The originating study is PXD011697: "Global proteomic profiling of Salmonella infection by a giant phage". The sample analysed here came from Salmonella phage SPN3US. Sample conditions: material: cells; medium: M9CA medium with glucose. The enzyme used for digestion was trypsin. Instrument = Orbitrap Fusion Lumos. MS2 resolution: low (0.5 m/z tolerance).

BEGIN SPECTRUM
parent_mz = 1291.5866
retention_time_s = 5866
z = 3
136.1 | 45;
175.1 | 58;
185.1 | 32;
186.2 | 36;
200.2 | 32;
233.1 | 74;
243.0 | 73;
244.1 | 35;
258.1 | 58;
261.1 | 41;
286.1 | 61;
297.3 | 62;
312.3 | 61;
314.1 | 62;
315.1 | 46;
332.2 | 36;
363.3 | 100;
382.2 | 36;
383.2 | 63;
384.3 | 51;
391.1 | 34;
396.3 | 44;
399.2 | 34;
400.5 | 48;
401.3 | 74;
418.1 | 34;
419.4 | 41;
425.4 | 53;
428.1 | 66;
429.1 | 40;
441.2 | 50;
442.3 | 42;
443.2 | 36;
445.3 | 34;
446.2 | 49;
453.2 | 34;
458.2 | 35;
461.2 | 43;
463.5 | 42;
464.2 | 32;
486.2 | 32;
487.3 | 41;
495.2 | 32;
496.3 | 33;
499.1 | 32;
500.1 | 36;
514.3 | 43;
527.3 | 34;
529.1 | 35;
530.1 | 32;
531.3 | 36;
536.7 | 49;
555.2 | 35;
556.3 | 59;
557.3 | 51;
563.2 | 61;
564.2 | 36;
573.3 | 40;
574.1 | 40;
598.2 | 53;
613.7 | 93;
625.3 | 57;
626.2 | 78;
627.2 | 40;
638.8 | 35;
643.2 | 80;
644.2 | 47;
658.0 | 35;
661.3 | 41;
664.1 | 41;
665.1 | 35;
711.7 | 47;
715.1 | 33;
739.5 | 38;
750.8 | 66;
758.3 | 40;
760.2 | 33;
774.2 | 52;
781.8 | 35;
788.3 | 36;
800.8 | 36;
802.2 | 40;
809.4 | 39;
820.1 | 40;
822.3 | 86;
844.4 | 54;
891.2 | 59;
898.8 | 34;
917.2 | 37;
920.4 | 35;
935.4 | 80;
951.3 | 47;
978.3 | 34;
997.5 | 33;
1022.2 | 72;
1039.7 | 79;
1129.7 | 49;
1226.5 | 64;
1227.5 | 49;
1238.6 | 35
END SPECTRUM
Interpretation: EMANQSIC[Carbamidomethyl]ATC[Carbamidomethyl]MGDLIYNLSEGTSPGHLASTSISEK, 99%
Mass error: +0.2 ppm
Intensity explained: 20%
Backbone bonds with an ion: 13 of 35
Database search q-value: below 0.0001
Protein match: Putative DNA-directed RNA polymerase beta' subunit (SPN3US_0035, G5DEC8)
Residues: 338-373
Species: Salmonella phage
Neutral mass: 3871.738 Da
Residues the ladder does not order: E1-M2, C8-M12, G13-I16, Y17-S24, P25-H27, A29-T31, S32-I33, S34-K36
Peaks accounted for: 363.3 (y3), 822.3 (y8), 935.4 (y9), 1039.7 (y20²⁺), 233.1 (a2), 1226.5 (y12), 563.2 (y5), 774.2 (b7), 1227.5 (y12 iso1), 446.2 (b4), 136.1 (imm. Y), 261.1 (b2), 661.3 (b6), 574.1 (b5), 332.2 (b3), 1238.6 (y24²⁺)